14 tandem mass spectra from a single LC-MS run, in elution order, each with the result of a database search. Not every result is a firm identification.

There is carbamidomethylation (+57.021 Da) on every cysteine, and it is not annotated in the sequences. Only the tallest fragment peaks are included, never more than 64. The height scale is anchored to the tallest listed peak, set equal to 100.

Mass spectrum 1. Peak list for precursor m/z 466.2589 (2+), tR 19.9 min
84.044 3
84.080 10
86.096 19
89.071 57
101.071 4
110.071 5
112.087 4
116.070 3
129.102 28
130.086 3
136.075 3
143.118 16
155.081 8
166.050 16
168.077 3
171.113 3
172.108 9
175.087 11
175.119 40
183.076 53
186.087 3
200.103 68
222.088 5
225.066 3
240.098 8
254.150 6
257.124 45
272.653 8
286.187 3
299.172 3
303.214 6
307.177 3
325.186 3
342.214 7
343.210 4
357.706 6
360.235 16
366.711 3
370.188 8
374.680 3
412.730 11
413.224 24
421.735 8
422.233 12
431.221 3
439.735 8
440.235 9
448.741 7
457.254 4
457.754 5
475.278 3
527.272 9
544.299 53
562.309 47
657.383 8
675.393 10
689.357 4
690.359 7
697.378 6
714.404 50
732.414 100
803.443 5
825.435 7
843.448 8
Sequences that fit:
1) AQGIW[Oxidation]GKR, probability 90%
Matched peaks:
ion	m/z
y1	175.119
y2	303.214
y3	360.235
y4	562.309
y5	675.393
y6	732.414
y6++	366.711
b2	200.103
b3	257.124
y2-NH3	286.187
y3-NH3	343.210
y4-H2O	544.299
y7-NH3	843.448
b2-NH3	183.076
b3-NH3	240.098
a2	172.108
prec-H2O++	457.254
internal GI-CO	143.118
internal GI	171.113
internal QG	186.087
internal QGI	299.172
imm Q-NH3	84.044
imm K-NH3	84.080
imm L/I	86.096
imm Q	101.071
imm R-NH3	112.087

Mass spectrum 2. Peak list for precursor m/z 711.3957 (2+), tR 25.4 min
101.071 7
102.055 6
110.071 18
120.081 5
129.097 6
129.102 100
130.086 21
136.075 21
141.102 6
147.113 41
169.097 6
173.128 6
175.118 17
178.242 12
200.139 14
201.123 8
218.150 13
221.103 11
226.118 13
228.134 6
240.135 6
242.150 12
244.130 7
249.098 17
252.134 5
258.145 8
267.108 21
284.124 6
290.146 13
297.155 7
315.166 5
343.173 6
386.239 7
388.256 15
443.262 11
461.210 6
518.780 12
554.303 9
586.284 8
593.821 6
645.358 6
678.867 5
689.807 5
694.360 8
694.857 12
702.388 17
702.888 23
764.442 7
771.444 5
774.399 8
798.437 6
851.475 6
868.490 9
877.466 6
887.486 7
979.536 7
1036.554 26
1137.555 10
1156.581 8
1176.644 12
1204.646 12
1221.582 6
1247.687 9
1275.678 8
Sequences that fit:
1) [Acetyl]-NIQRPLSQGPAAK, probability 50%
Matched peaks:
ion	m/z
y1	147.113
y2	218.150
y4	386.239
y5	443.262
y8	771.444
y9	868.490
b4	554.303
b6	764.442
b7	851.475
b8	979.536
b9	1036.554
b9++	518.780
b11	1204.646
b12	1275.678
y1-H2O	129.102
y1-NH3	130.086
y2-H2O	200.139
y2-NH3	201.123
b2-H2O	252.134
b11-H2O++	593.821
a2	242.150
a11	1176.644
a12	1247.687
prec-H2O++	702.388
prec-NH3++	702.888
internal GPA	226.118
internal PAA	240.135
internal GPAA	297.155
imm Q	101.071

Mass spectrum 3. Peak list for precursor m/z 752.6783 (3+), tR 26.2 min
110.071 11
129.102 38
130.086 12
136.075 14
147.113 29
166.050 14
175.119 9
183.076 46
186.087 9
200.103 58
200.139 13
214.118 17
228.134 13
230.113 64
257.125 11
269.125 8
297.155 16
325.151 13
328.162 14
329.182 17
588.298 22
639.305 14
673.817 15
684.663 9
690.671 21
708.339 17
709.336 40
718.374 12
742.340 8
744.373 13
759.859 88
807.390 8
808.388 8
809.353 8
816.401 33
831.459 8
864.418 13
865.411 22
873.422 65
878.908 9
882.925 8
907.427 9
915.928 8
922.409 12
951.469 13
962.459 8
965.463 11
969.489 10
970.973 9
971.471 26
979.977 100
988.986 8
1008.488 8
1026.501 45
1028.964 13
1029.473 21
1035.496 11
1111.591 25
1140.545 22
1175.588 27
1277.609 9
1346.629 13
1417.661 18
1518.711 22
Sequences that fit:
1) AQGGVNITAS[Phospho]HNPREYNGYK, probability 99%
Matched peaks:
ion	m/z
y1	147.113
y8	1026.501
y9	1140.545
y10	1277.609
y10++	639.305
y15++	922.409
y18++	1028.964
b2	200.103
b3	257.125
b14++	742.340
y1-H2O	129.102
y1-NH3	130.086
y8-H2O	1008.488
y11-H3PO4	1346.629
y11-H3PO4++	673.817
y12-H3PO4	1417.661
y12-H3PO4++	709.336
y13-H3PO4	1518.711
y13-H3PO4++	759.859
y14-H3PO4++	816.401
y15-H3PO4++	873.422
y17-H3PO4++	951.469
y18-H3PO4++	979.977
b2-NH3	183.076
internal QG	186.087
internal NI-CO	200.139
internal VN	214.118
internal NI	228.134
internal GGVN	328.162
internal NIT	329.182
imm H	110.071
imm Y	136.075
y18++ isotope	1029.473

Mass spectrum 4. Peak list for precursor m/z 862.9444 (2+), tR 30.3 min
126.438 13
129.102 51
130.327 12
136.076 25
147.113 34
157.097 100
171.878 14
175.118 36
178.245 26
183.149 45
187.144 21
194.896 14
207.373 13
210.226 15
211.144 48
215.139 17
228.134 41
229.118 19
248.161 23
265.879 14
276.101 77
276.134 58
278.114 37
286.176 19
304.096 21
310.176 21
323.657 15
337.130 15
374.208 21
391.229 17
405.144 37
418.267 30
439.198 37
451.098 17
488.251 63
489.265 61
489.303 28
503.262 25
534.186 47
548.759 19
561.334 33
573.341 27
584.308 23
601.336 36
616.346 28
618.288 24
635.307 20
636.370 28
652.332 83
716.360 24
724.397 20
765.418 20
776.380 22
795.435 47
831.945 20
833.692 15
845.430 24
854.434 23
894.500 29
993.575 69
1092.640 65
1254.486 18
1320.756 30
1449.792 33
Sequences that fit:
1) [Carbamyl]-TMEEVVVVAYGTQKK, probability 80%
Matched peaks:
ion	m/z
y1	147.113
y5	561.334
y6	724.397
y7	795.435
y8	894.500
y9	993.575
y10	1092.640
y12	1320.756
y13	1449.792
b2	276.101
b3	405.144
b4	534.186
y1-H2O	129.102
prec-NH3++	854.434
imm Y	136.076

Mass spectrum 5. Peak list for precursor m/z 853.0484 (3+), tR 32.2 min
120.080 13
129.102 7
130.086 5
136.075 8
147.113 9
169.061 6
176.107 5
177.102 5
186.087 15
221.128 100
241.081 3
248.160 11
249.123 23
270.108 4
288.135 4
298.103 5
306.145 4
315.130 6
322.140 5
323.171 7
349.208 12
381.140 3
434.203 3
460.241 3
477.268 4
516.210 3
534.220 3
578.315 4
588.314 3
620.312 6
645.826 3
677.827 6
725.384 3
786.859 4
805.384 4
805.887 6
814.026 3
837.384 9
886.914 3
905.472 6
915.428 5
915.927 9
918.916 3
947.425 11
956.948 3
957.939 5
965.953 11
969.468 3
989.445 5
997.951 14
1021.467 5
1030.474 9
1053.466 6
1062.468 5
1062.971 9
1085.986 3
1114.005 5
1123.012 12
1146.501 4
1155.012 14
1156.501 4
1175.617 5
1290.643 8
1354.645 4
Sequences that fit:
1) TFGQETGYTW[Dioxidation]DNRPM[Oxidation]FTQTTK, probability 85%
Matched peaks:
ion	m/z
y1	147.113
y2	248.160
y3	349.208
y4	477.268
y5	578.315
y6	725.384
y8	969.468
y10++	620.312
y11	1354.645
y11++	677.827
y12++	786.859
y13++	837.384
y14++	918.916
y15++	947.425
y16++	997.951
y17++	1062.468
y19++	1155.012
b2	249.123
b3	306.145
b4	434.203
y1-H2O	129.102
y1-NH3	130.086
y4-NH3	460.241
y8-CH4SO	905.472
y10-CH4SO	1175.617
y10-CH4SO++	588.314
y11-CH4SO	1290.643
y11-CH4SO++	645.826
y13-CH4SO++	805.384
y14-CH4SO++	886.914
y15-CH4SO++	915.428
y16-CH4SO++	965.953
y16-NH3++	989.445
y17-CH4SO++	1030.474
y17-H2O++	1053.466
y19-CH4SO++	1123.012
b3-H2O	288.135
a2	221.128
internal GQ	186.087
internal GQE	315.130
internal TGY	322.140
imm F	120.080
imm Y	136.075
y13-CH4SO++ isotope	805.887
y15-CH4SO++ isotope	915.927
y17++ isotope	1062.971

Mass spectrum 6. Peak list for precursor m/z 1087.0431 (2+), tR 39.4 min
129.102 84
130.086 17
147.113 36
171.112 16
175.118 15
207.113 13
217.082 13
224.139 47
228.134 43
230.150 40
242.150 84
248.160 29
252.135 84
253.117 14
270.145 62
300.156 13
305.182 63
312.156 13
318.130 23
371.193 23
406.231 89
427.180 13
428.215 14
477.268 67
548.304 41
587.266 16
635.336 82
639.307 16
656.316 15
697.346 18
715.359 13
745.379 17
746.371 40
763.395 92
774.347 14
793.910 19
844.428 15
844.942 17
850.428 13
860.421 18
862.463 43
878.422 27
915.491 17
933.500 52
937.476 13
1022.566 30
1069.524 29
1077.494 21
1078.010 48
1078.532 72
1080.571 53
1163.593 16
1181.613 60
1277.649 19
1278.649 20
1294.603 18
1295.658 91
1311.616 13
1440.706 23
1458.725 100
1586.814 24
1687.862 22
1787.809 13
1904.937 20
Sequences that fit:
1) [Acetyl]-NLTDTKYNTFAVQSAATGTK, probability 80%
Matched peaks:
ion	m/z
y1	147.113
y2	248.160
y3	305.182
y4	406.231
y5	477.268
y6	548.304
y7	635.336
y8	763.395
y9	862.463
y10	933.500
y11	1080.571
y12	1181.613
y13	1295.658
y14	1458.725
y15	1586.814
y15++	793.910
y16	1687.862
y16++	844.428
b2	270.145
b3	371.193
b5	587.266
b6	715.359
b7	878.422
b11	1311.616
b11++	656.316
y1-H2O	129.102
y1-NH3	130.086
y2-H2O	230.150
y8-H2O	745.379
y8-NH3	746.371
y10-H2O	915.491
y13-H2O	1277.649
y14-H2O	1440.706
b2-H2O	252.135
b2-NH3	253.117
b6-H2O	697.346
b7-H2O	860.421
b11-NH3	1294.603
a2	242.150
a7	850.428
prec-NH3++	1078.532
internal AV	171.112
internal TD	217.082
internal VQ	228.134
internal TDT	318.130
y13-H2O isotope	1278.649

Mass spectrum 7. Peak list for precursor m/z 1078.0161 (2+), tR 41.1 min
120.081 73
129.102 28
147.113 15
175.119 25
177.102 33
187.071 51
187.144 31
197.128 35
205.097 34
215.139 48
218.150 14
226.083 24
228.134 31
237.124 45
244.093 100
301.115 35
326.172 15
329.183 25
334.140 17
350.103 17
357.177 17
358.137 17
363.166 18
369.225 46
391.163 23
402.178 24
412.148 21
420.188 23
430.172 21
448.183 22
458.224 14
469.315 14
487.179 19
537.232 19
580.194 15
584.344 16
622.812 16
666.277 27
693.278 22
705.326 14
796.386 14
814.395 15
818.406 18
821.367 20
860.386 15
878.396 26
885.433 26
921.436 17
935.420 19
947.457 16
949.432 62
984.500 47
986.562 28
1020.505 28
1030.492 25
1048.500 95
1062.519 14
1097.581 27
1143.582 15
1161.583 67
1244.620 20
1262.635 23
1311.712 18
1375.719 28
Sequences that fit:
1) ITESM[Oxidation]DKGAVITLNEGGEGFA, probability 99%
Cleavage: one end was not made by the enzyme
Matched peaks:
ion	m/z
y2	237.124
y6	537.232
y7	666.277
b2	215.139
b6	693.278
b7	821.367
b8	878.396
b9	949.432
b10	1048.500
b11	1161.583
b12	1262.635
b13	1375.719
b2-H2O	197.128
b3-H2O	326.172
b8-CH4SO	814.395
b8-H2O	860.386
b9-CH4SO	885.433
b10-CH4SO	984.500
b10-H2O	1030.492
b11-CH4SO	1097.581
b11-H2O	1143.582
b12-H2O	1244.620
b12-H2O++	622.812
b13-CH4SO	1311.712
a2	187.144
a9	921.436
a10	1020.505
internal GF-CO	177.102
internal EG	187.071
internal GF	205.097
internal NE-H2O	226.083
internal LN	228.134
internal NE	244.093
internal NEG	301.115
internal TLN	329.183
internal EGF	334.140
internal SM[Oxidation]D	350.103
internal LNE	357.177
internal NEGG	358.137
internal M[Oxidation]DK	391.163
internal TLNE	458.224
imm F	120.081

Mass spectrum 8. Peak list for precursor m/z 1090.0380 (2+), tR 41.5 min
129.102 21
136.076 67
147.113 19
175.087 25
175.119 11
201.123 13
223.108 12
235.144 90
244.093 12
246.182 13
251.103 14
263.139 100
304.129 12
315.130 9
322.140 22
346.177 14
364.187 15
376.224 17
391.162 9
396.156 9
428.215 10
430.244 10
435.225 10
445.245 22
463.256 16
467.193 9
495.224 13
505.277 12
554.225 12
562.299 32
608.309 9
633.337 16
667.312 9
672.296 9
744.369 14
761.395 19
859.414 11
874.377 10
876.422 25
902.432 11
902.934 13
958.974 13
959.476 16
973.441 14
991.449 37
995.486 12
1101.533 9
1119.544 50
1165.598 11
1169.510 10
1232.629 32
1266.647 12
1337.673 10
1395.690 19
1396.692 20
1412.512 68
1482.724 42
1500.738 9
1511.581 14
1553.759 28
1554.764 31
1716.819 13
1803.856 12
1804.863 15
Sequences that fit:
1) YVLSYASYIKDDQAGGW[Oxidation]VK, probability 75%
Matched peaks:
ion	m/z
y1	147.113
y2	246.182
y4	505.277
y5	562.299
y6	633.337
y7	761.395
y8	876.422
y9	991.449
y10	1119.544
y11	1232.629
y12	1395.690
y13	1482.724
y14	1553.759
y15	1716.819
y16	1803.856
y16++	902.432
y17++	958.974
b2	263.139
b3	376.224
b4	463.256
y1-H2O	129.102
y3-H2O	430.244
y7-NH3	744.369
y9-H2O	973.441
y10-H2O	1101.533
b4-H2O	445.245
b5-H2O	608.309
a2	235.144
internal LS	201.123
internal SY-CO	223.108
internal DQ	244.093
internal SY	251.103
internal SYA-H2O	304.129
internal DQA	315.130
internal SYA	322.140
internal LSY-H2O	346.177
internal LSY	364.187
internal LSYA	435.225
imm Y	136.076
y16++ isotope	902.934
y17++ isotope	959.476
y12 isotope	1396.692
y14 isotope	1554.764
y16 isotope	1804.863

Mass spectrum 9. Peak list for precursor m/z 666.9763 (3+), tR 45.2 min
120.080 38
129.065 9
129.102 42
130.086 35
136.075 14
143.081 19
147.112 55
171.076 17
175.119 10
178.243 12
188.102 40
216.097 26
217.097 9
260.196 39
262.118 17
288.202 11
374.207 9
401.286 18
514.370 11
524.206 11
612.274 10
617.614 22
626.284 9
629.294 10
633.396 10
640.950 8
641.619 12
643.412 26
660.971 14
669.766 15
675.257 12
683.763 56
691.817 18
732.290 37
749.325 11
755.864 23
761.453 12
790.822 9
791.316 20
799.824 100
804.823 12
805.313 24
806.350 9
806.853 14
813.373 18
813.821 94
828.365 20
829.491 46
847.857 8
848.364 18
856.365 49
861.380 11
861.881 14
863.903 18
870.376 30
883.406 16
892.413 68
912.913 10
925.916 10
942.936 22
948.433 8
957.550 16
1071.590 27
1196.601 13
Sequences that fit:
1) NTGTDFTVNSYGAPYILK with a calcium ion in place of two protons (+37.947 Da); the site is not settled, probability 40%
Matched peaks:
ion	m/z
y1	147.112
y2	260.196
y5	633.396
y7	761.453
y14++	813.373
y15++	863.903
y16++	892.413
y17++	942.936
b2	216.097
y1-H2O	129.102
y1-NH3	130.086
y16-H2O++	883.406
a2	188.102
prec-H2O+++	660.971
internal PYI	374.207
imm F	120.080
imm Y	136.075

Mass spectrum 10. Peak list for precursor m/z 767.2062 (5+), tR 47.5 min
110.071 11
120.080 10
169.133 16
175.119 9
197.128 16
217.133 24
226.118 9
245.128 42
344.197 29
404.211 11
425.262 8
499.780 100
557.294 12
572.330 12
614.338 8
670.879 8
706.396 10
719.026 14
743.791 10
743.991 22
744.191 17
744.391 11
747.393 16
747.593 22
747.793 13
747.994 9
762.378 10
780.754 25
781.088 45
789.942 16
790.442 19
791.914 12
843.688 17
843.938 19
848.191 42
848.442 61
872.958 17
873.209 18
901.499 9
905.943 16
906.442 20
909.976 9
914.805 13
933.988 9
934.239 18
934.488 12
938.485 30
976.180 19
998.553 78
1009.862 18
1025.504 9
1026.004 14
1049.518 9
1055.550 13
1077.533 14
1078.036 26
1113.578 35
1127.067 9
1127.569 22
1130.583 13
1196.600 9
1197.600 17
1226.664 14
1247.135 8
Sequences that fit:
1) VPFVPQHTLAANTDYRIDVDPAALLDPSNKFHLR picked at isotope +1, probability 90%
Matched peaks:
ion	m/z
y1	175.119
y3	425.262
y4	572.330
y7	901.499
y8	998.553
y8++	499.780
y9	1113.578
y9++	557.294
y10	1226.664
y14++	789.942
y20+++	780.754
b2	197.128
b3	344.197
b20++	1127.067
a2	169.133
imm H	110.071
imm F	120.080
y20+++ isotope	781.088
y14++ isotope	790.442
b20++ isotope	1127.569

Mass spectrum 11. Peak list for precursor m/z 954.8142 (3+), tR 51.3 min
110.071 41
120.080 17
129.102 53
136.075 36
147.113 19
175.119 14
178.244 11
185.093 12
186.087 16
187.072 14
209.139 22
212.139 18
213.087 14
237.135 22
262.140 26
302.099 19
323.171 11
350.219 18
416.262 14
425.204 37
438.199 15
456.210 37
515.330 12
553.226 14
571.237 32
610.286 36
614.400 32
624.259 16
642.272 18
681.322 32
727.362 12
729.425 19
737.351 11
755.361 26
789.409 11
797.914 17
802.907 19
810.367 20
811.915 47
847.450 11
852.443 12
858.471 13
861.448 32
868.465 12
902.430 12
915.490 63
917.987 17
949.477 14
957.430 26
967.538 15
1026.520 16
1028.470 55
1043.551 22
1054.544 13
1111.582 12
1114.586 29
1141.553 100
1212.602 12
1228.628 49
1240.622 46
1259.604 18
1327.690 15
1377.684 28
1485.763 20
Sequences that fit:
1) [Delta:H(2)C(2)]-EGKDDAIFKNDLLHVIAFEAGQYDK, probability 85%
Matched peaks:
ion	m/z
y1	147.113
y2	262.140
y3	425.204
y5	610.286
y6	681.322
y7	810.367
y8	957.430
y9	1028.470
y10	1141.553
y11	1240.622
y12	1377.684
y18++	1054.544
b2	213.087
b4	456.210
b5	571.237
b6	642.272
b7	755.361
b8	902.430
b11	1259.604
b13	1485.763
b14++	811.915
b15++	861.448
b16++	917.987
y1-H2O	129.102
b3-H2O	323.171
b4-H2O	438.199
b5-H2O	553.226
b6-H2O	624.259
b7-H2O	737.351
b14-H2O++	802.907
b15-H2O++	852.443
a2	185.093
a7	727.362
internal GQ	186.087
internal DA	187.072
internal HV-CO	209.139
internal HV	237.135
internal DDA	302.099
internal LHV	350.219
imm H	110.071
imm F	120.080
imm Y	136.075

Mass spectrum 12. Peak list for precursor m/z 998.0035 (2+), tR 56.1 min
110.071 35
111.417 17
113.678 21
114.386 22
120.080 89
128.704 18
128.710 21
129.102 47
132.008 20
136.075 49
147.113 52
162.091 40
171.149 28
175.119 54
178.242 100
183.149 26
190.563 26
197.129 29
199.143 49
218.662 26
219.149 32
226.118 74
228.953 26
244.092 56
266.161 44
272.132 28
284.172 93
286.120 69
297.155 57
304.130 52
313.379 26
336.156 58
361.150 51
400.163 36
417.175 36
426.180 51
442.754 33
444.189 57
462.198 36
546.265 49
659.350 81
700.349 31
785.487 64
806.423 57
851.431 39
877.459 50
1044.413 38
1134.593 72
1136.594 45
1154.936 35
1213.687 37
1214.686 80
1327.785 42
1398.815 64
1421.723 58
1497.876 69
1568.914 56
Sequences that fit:
1) [Acetyl]-FNGTLGTQGSLAFLFDHK, probability 90%
Matched peaks:
ion	m/z
y1	147.113
y2	284.172
y4	546.265
y5	659.350
y6	806.423
y7	877.459
y10	1134.593
b2	304.130
b3	361.150
b4	462.198
y1-H2O	129.102
y2-H2O	266.161
b2-H2O	286.120
b4-H2O	444.189
a1	162.091
internal FDH	400.163
imm H	110.071
imm F	120.080

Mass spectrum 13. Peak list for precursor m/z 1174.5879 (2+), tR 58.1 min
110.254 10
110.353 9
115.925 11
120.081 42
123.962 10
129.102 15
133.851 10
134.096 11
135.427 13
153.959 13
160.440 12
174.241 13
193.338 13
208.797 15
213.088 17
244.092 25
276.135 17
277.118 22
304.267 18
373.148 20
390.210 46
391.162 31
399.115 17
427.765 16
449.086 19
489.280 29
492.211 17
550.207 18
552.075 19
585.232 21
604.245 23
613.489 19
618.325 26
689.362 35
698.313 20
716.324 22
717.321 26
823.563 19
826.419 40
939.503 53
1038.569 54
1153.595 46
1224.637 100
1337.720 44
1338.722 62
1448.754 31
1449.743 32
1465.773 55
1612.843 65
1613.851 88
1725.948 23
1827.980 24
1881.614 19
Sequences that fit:
1) ENFETLFQLADVLHAEVGASR picked at isotope +2, probability 99%
Matched peaks:
ion	m/z
y4	390.210
y5	489.280
y6	618.325
y7	689.362
y8	826.419
y9	939.503
y10	1038.569
y11	1153.595
y12	1224.637
y13	1337.720
y14	1465.773
y15	1612.843
y16	1725.948
b2	244.092
b3	391.162
y14-NH3	1448.754
b3-H2O	373.148
b6-H2O	716.324
b6-NH3	717.321
internal FQ	276.135
internal FE	277.118
internal NFET	492.211
imm F	120.081
y13 isotope	1338.722
y15 isotope	1613.851

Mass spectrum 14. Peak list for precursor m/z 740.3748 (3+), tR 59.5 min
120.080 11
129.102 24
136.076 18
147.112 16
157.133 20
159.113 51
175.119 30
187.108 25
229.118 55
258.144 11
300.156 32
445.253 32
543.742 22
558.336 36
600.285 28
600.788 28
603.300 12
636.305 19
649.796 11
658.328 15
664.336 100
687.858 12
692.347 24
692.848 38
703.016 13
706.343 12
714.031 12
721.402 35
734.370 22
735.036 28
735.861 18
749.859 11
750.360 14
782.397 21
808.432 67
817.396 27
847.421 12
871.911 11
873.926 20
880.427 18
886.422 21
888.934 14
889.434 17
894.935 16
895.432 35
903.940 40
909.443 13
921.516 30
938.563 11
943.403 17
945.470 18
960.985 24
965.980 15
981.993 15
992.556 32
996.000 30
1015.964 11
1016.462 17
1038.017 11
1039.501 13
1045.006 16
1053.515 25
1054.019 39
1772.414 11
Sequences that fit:
1) LDAINEYGSILALSYIAAQR and a potassium ion in place of a proton (+37.956 Da), position not fixed by the fragments, probability 90%
Matched peaks:
ion	m/z
y1	175.119
y4	445.253
y5	558.336
y6	721.402
y7	808.432
y8	921.516
y9	992.556
y16++	903.940
y18++	996.000
y18+++	664.336
y19++	1053.515
b2	229.118
b3	300.156
y16-H2O++	894.935
y16-NH3++	895.432
y19-NH3++	1045.006
prec-H2O+++	734.370
internal GSI	258.144
imm Y	136.076
y19++ isotope	1054.019

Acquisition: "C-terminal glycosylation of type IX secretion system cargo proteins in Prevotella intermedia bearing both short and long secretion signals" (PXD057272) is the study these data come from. Organism: Prevotella intermedia ATCC 25611 = DSM 20706. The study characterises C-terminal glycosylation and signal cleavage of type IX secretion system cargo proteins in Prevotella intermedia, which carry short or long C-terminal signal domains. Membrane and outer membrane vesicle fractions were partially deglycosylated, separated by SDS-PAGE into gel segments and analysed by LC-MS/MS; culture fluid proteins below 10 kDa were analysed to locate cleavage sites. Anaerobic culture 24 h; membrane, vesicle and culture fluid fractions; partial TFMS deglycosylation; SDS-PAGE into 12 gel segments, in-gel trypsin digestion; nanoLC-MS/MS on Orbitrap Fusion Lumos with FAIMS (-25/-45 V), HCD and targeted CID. The sample: strain: ATCC 25611; medium: brain-heart infusion and tryptic soy broth with hemin, vitamin K and cysteine; time: 24 h growth. Proteins were subjected to digestion with trypsin. Instrument = Orbitrap Fusion Lumos.